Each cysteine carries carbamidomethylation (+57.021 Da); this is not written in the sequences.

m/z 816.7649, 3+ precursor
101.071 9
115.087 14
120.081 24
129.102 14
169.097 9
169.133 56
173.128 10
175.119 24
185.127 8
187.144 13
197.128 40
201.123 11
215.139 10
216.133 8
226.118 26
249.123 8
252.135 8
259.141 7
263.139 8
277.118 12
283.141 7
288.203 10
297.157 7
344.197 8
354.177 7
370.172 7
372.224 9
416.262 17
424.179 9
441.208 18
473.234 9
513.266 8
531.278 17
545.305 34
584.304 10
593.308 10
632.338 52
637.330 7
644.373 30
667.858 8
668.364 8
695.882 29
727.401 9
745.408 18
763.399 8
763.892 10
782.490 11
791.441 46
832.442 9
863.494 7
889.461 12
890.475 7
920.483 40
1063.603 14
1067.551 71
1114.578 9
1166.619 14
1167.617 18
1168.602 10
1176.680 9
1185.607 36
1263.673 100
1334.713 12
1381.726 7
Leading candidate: SKDTVTISGPQAPVFEFVEQLR
Match probability: 0.99
Modified residues: none
Elemental formula: C110H174N28O35
Calculated monoisotopic mass: 2447.2696 Da
Order taken from the database: S1-K2, D3-V5, T6-I7, P10-Q11
Explained peaks: y10 = 1263.673, y8 = 1067.551, int PV-CO = 169.133, y10²⁺ = 632.338, y6 = 791.441, int PV = 197.128, y7 = 920.483, b12 = 1185.607, y4 = 545.305, y5 = 644.373, int PQ = 226.118, immonium F = 120.081, y1 = 175.119, b7 = 745.408, y9 M+1 = 1167.617, b5 = 531.278, y3 = 416.262, y9 = 1166.619, int TI-CO = 187.144, y11 = 1334.713, b9 = 889.461, int FE = 277.118, int TV = 201.123, b12-H2O²⁺ = 584.304, b12²⁺ = 593.308, int TI = 215.139, y2 = 288.203, int TV-CO = 173.128, b7-H2O = 727.401, immonium Q = 101.071, b11 = 1114.578, int AP = 169.097, b8 = 832.442, y11²⁺ M+1 = 668.364, y11²⁺ = 667.858, b2 = 216.133, b5-H2O = 513.266, int PVF = 344.197, int FE-CO = 249.123, b14 = 1381.726, int PQA = 297.157, int GPQ = 283.141, int SGPQ = 370.172, int GPQA = 354.177

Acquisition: Sample source (organism): Homo sapiens. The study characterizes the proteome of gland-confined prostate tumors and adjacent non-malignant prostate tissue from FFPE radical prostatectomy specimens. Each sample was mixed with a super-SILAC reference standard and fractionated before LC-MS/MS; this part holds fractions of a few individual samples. The sample: material: FFPE prostate tissue; method: super-SILAC spike-in, SAX fractionation, Q Exactive. Fragmentation method: HCD.